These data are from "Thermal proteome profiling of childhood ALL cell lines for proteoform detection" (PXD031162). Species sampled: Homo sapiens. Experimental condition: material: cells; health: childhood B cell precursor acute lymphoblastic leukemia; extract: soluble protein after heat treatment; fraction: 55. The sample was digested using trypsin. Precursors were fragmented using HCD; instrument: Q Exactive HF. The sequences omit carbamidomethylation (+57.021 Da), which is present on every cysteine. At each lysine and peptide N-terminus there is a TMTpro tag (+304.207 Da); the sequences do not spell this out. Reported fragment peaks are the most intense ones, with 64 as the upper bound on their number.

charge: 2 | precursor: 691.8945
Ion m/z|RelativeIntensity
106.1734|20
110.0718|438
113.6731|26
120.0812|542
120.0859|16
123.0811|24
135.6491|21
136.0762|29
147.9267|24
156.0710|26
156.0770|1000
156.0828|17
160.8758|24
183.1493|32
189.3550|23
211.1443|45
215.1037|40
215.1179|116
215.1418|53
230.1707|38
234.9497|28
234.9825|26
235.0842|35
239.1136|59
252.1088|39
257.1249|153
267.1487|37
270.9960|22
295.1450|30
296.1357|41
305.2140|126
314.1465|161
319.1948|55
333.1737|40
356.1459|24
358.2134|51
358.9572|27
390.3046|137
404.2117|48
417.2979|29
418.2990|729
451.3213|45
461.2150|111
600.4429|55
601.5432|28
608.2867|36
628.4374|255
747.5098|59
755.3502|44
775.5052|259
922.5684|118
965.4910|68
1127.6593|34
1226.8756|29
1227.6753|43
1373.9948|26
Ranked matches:
- LPIFFFGTH (99%)
Modified residues: only the fixed ones | Chemical formula: C64[13C]7H100N12[15N]2O14 | Calculated mass: 1381.7719 Da | Error: +1.8 ppm | Intensity explained: 81% | Backbone bonds with an ion: 7 of 8 | Species: Homo sapiens | Order taken from the database: P2-I3
Peak annotations: 110.0718 imm H | 120.0812 imm F | 156.0770 y1 | 183.1493 internal PI-28 | 211.1443 internal PI | 239.1136 y2-18 | 257.1249 y2 | 267.1487 internal FF-28 | 295.1450 internal FF | 296.1357 y3-18 | 305.2140 tag ion | 314.1465 y3 | 358.2134 internal PIF | 390.3046 a1 | 418.2990 b1 | 461.2150 y4 | 600.4429 a3 | 608.2867 y5 | 628.4374 b3 | 747.5098 a4 | 755.3502 y6 | 775.5052 b4 | 922.5684 b5 | 965.4910 y8